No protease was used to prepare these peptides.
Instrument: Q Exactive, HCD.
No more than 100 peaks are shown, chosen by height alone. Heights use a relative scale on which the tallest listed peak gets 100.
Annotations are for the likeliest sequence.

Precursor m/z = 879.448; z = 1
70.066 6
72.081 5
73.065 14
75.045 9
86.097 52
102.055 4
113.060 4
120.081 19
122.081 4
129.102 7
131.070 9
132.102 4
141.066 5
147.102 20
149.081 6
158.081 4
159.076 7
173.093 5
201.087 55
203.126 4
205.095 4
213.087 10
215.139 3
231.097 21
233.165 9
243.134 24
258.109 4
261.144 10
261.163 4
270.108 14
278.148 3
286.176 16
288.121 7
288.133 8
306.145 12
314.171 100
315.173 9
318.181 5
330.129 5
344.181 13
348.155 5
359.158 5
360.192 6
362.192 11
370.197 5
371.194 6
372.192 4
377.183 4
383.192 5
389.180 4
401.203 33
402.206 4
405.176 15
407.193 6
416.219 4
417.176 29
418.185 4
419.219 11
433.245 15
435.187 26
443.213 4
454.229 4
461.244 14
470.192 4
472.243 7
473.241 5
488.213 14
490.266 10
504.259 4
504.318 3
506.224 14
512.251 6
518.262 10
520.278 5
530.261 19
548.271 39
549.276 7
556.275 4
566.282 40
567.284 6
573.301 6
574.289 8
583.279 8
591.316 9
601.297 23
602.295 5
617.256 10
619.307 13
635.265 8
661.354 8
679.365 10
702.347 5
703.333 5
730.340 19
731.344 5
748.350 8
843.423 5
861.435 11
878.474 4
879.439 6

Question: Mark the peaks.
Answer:
ion	m/z
y1	132.102
y2	261.144
y3	362.192
y5	566.282
y6	679.365
b2	201.087
b3	314.171
b4	461.244
b5	518.262
b6	619.307
b7	748.350
y2-H2O	243.134
y3-H2O	344.181
y4-H2O	401.203
y5-H2O	548.271
y6-H2O	661.354
b6-H2O	601.297
b7-H2O	730.340
a2	173.093
a3	286.176
a4	433.245
a5	490.266
a6	591.316
p-H2O	861.435
p	879.439
internal GT-H2O	141.066
internal GT	159.076
internal FG	205.095
internal TE-H2O	213.087
internal TE	231.097
internal GTE-H2O	270.108
internal GTE	288.121
internal FGT-H2O	288.133
internal FGT	306.145
internal IFG	318.181
internal FGTE	435.187
imm(L/I)	86.097
imm(E)	102.055
imm(F)	120.081
b3 M+1	315.173
y4-H2O M+1	402.206
y5-H2O M+1	549.276
y5 M+1	567.284
b6-H2O M+1	602.295
b7-H2O M+1	731.344

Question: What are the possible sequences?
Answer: AEIFGTEL
Confidence in the match: 99%
Lower-ranked matches: none

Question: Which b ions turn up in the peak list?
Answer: b2, b3, b4, b5, b6 and b7.

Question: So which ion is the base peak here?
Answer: The peak at m/z 314.171 is the ion b3, which here means the first 3 residues (AEI), charge 1+.